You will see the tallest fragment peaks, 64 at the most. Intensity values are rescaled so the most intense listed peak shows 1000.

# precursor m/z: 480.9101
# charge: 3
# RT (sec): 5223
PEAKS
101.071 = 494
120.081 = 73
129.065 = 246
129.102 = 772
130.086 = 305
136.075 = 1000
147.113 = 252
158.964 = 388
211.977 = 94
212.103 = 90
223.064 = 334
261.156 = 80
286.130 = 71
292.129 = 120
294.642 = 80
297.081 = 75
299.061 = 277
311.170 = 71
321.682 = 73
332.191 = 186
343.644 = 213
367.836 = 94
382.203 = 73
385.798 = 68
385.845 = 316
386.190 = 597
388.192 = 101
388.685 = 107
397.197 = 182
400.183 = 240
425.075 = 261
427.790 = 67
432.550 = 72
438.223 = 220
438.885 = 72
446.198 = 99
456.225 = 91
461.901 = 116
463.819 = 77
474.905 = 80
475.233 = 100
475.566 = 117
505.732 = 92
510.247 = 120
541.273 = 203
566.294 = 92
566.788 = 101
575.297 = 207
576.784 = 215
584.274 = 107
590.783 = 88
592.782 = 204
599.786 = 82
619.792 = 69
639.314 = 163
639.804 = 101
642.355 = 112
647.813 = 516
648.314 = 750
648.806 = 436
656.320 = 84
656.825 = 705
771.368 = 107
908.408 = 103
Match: GAYLKDIPNVANK with a calcium ion in place of two protons (+37.947 Da); the site is not settled
Posterior probability: 0.90
Observed mass: 1439.708 Da
Peak identities: a2 101.07; b2 129.07; y1-H2O 129.10; y1-NH3 130.09; immonium Y 136.08; y1 147.11; internal PN 212.10; y2 261.16; b3 292.13; internal PNV 311.17; y6^2 321.68; y3 332.19; b6^2 343.64; b7^2 400.18; y11^3 438.22; y8-NH3^2 446.20; y12^3 461.90; precursor-H2O^3 474.91; precursor-NH3^3 475.23; precursor-NH3^3+i 475.57; b9^2 505.73; y9-NH3^2 510.25; y10-H2O^2 566.29; y10-NH3^2 566.79; y10^2 575.30; b11^2 590.78; y6 642.36; b12^2 647.81; y11-NH3^2 648.31; y11^2 656.83; y8 908.41

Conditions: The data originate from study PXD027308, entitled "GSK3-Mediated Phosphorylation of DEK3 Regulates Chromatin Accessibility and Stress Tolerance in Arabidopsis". In terms of species, the sample is from Arabidopsis thaliana. Conditions of this sample: material: seedling nuclei; time: 10 days old; genotype: DEK3 T313D-GFP (phospho-mimic); treatment: GFP immunoprecipitation; extract: anti-GFP pull-down of cross-linked nuclear extract. Peptides were generated by digestion with trypsin. Fragmentation by HCD; spectra measured on Q Exactive.